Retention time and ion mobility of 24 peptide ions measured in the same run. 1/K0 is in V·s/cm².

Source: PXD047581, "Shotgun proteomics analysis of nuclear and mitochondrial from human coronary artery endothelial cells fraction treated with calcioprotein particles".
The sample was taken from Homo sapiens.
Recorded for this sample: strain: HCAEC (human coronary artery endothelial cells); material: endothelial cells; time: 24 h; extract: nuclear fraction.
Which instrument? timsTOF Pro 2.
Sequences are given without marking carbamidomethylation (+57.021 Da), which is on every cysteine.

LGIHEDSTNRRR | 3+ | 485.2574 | 7.1 min | 0.756
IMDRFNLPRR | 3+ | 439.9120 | 16.8 min | 0.775
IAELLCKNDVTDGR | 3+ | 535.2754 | 19.6 min | 0.827
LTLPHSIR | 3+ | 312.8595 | 17.0 min | 0.713
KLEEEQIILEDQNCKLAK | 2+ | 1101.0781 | 22.4 min | 1.236
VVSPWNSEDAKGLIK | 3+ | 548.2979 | 27.5 min | 0.815
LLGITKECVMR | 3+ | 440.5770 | 22.1 min | 0.761
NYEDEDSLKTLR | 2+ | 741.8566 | 16.1 min | 0.983
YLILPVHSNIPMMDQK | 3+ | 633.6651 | 40.0 min | 0.828
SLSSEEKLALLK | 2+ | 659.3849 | 22.8 min | 1.030
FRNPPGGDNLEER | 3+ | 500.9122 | 11.3 min | 0.772
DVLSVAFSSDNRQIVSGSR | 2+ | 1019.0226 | 33.7 min | 1.230
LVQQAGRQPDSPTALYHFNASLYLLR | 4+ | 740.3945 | 41.6 min | 0.976
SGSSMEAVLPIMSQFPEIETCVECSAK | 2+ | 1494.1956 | 51.4 min | 1.404
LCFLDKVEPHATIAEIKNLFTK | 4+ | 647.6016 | 45.6 min | 0.927
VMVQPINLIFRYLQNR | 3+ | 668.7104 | 51.4 min | 0.906
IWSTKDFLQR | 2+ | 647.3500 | 26.9 min | 0.974
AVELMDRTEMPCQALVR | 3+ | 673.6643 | 31.4 min | 0.852
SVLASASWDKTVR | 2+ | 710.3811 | 20.2 min | 1.018
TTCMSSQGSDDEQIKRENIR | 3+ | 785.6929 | 10.6 min | 0.944
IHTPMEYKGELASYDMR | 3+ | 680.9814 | 25.0 min | 0.936
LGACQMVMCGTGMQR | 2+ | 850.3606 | 24.9 min | 1.051
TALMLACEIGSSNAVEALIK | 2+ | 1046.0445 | 48.9 min | 1.206
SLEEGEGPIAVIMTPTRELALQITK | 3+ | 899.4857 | 50.9 min | 1.011